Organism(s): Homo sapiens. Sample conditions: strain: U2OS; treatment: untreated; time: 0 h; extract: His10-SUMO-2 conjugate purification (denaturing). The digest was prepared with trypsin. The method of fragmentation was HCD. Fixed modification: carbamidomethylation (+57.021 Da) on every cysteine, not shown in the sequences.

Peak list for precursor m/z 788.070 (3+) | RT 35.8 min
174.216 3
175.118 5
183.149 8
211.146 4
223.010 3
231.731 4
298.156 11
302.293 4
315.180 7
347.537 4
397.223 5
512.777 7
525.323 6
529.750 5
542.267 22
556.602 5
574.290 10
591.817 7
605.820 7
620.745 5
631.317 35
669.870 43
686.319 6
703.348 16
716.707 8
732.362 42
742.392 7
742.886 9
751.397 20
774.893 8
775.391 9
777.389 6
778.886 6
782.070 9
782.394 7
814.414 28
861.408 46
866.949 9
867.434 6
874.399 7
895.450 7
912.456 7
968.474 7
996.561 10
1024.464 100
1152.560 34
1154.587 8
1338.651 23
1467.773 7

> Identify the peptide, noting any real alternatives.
{"GNRVDGSKPIWKYETGPGGTSR": "99%"}

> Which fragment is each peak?
y1 at 175.118, y6 at 574.290, y7 at 631.317, y8 at 732.362, y9 at 861.408, y10 at 1024.464, y11 at 1152.560, y12 at 1338.651, y14^2+ at 774.893, y18^2+ at 968.474, b5 at 542.267, b7 at 686.319, b8 at 814.414, b10^2+ at 512.777, b11^2+ at 605.820, b12^2+ at 669.870, b13^2+ at 751.397, b13-H2O^2+ at 742.392, b13-NH3^2+ at 742.886, precursor-H2O^3+ at 782.070, precursor-NH3^3+ at 782.394, internal WK at 315.180, internal PIW at 397.223, y14^2+ M+1 at 775.391